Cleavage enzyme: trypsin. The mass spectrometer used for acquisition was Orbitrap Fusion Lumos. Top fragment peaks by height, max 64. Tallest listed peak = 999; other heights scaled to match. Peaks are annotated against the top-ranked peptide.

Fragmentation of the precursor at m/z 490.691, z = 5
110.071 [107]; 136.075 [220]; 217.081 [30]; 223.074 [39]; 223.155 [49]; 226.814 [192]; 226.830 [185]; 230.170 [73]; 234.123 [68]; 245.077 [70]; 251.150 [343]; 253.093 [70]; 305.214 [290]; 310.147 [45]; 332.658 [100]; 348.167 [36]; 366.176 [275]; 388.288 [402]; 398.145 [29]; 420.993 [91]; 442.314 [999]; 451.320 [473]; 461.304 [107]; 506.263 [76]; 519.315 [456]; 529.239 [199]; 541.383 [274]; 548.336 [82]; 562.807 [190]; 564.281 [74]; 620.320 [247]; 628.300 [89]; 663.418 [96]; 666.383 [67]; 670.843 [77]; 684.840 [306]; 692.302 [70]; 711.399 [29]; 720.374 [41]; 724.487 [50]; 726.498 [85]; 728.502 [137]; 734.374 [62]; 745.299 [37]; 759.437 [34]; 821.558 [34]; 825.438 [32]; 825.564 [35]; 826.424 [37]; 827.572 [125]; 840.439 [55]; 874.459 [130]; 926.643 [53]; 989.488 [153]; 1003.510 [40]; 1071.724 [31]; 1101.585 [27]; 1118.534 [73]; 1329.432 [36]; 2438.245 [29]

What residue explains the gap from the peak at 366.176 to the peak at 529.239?
They sit 163.063 apart, and that matches tyrosine (Y) (residue mass 163.063).

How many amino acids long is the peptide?
12 residues.

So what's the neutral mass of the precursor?
Neutral mass: 2448.419 Da; formula: (m/z − 1.00728) × 5.

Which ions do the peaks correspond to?
y(1) at 451.320, y(2)^2 at 442.314, y(4)^2 at 541.383, y(6)^2 at 663.418, b(2) at 251.150, b(3) at 366.176, b(4) at 529.239, b(5) at 692.302, b(6)^2 at 562.807, b(7)^2 at 620.320, b(8)^2 at 684.840, b(9)^2 at 734.374, b(3)-18 at 348.167, a(2) at 223.155, int(DE-28) at 217.081, int(DE) at 245.077, int(HD) at 253.093, int(K[TMTpro]D) at 548.336, int(YK[TMTpro]D) at 711.399, int(YYK[TMTpro]) at 759.437, int(YK[TMTpro]DE) at 840.439, int(DYYK[TMTpro]) at 874.459, imm H at 110.071, imm Y at 136.075, intact tag at 305.214

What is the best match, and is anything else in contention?
LHDYYK[TMTpro]DEVVK[TMTpro]K[TMTpro], very strong

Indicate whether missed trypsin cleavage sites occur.
2 missed, following K6 and K11.

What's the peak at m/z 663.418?
What appears at m/z 663.418 is y(6)^2, namely the last 6 residues (DEVVKK), charge 2+.